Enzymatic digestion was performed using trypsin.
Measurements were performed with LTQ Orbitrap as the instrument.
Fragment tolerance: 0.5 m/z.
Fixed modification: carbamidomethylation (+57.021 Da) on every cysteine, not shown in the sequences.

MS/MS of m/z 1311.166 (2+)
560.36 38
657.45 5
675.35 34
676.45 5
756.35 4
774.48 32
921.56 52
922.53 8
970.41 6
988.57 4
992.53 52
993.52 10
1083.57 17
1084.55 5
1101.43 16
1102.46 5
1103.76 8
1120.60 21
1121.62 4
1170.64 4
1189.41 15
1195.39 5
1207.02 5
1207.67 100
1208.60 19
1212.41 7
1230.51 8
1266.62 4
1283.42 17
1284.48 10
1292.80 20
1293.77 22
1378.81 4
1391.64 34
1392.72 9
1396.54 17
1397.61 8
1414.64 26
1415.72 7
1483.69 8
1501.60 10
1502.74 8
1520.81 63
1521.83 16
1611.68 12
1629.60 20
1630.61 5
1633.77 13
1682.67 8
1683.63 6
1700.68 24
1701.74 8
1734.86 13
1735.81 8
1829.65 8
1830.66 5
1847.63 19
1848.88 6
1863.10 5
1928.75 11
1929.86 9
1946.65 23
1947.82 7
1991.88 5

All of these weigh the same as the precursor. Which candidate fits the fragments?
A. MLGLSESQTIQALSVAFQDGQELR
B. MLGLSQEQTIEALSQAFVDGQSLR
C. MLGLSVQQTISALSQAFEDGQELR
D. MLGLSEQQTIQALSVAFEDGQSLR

B
The matched b and y ions number 4 for A, 24 for B, 4 for C and 14 for D.

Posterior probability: 99%
Explained peaks: 1207.67 y11, 1520.81 y14, 992.53 y9, 921.56 y8, 560.36 y5, 1391.64 y13, 675.35 y6, 774.48 y7, 1414.64 b13, 1700.68 b16, 1120.60 y10, 1629.60 b15, 1208.60 y11 M+1, 1396.54 b13-H2O, 1283.42 b12-H2O, 1083.57 b10-H2O, 1101.43 b10, 1521.83 y14 M+1, 1189.41 y22^2 or y11-H2O, 1734.86 y16, 1633.77 y15, 1611.68 b15-H2O, 1928.75 b18-H2O, 1501.60 b14, 993.52 y9 M+1, 1284.48 b12-H2O M+1, 1392.72 y13 M+1, 1929.86 b18-H2O M+1, 1682.67 b16-H2O, 1502.74 b14 M+1, 922.53 y8 M+1, 1735.81 y16 M+1, 1230.51 b11, 1483.69 b14-H2O, 1701.74 b16 M+1, 1212.41 b11-H2O, 1415.72 b13 M+1, 970.41 b9-H2O, 1683.63 b16-H2O M+1, 1863.10 y17, 1630.61 b15 M+1, 676.45 y6 M+1, 1991.88 y18, 657.45 y6-H2O, 988.57 b9, 756.35 y7-H2O, 1121.62 y10 M+1